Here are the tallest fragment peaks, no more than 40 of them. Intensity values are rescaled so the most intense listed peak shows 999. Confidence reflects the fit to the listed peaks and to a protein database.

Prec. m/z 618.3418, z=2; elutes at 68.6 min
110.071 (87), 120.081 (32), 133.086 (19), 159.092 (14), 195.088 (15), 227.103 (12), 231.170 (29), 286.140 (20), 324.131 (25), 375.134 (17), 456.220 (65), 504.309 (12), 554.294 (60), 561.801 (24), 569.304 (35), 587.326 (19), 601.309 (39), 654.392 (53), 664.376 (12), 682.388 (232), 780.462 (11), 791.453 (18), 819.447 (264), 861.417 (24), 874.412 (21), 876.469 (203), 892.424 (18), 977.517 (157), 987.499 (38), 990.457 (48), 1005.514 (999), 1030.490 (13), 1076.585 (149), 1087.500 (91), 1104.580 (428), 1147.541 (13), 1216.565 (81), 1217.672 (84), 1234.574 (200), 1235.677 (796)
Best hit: RPSDLIHGEVL
Assignment confidence: 99%
Elemental formula: C54H90N16O17; Monoisotopic mass: 1234.6670 Da; Matched intensity: 83%; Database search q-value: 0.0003; From protein: LIM domain kinase 1 (LIMK1, P53667); Precursor neutral mass: 1234.669 Da
Assignments: y2+ +VL at 231.170; y5+ +HGE at 554.294; y7+ +LI at 780.462; b4+ at 456.220; b5+ +L at 569.304; b6+ +I at 682.388; b7+ +H at 819.447; b8+ +G at 876.469; b9+ +E at 1005.514; b10+ +V at 1104.580; b6-H2O+ at 664.376; b9-H2O+ at 987.499; a6+ at 654.392; a7+ at 791.453; a9+ at 977.517; a10+ at 1076.585; parent+ at 1235.677; internal HG at 195.088; internal GEV at 286.140; internal HGE at 324.131; immonium H at 110.071

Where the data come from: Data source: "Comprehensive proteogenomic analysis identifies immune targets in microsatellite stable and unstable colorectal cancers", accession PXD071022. The biological material was derived from Homo sapiens. Sample conditions: material: primary tumor tissue (rectum); clinical group: rectum adenocarcinoma; extract: HLA class I peptides (W6/32 immunoprecipitation). Measurement was carried out with no protease digestion. The mass spectrometer was Orbitrap Ascend.